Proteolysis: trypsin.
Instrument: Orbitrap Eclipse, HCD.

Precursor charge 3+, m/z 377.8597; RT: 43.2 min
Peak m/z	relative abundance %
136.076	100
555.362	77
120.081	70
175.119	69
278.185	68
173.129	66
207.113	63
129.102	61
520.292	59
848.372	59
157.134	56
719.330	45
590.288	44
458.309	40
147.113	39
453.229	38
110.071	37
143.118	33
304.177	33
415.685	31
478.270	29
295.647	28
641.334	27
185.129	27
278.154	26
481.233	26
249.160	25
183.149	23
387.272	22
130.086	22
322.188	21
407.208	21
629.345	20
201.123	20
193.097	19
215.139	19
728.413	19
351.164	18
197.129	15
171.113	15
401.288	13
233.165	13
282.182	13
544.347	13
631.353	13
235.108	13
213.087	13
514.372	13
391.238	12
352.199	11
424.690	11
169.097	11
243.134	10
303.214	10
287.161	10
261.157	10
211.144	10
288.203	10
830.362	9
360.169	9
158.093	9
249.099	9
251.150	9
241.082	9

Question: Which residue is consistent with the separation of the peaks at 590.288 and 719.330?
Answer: The match is glutamate (E): gap 129.042, residue mass 129.043.

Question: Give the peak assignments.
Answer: y1 175.119 | y2 322.188 | y3 453.229 | y4 590.288 | y4^2 295.647 | y5 719.330 | y5^2 360.169 | y6 848.372 | y6^2 424.690 | y7^2 481.233 | b2 171.113 | y1-NH3 158.093 | y2-H2O 304.177 | y5-H2O^2 351.164 | y6-H2O 830.362 | y6-H2O^2 415.685 | a2 143.118 | immonium H 110.071 | immonium F 120.081

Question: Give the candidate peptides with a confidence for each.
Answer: VALEEHMFR (confidence 99%)

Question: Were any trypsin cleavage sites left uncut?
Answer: Count: 0.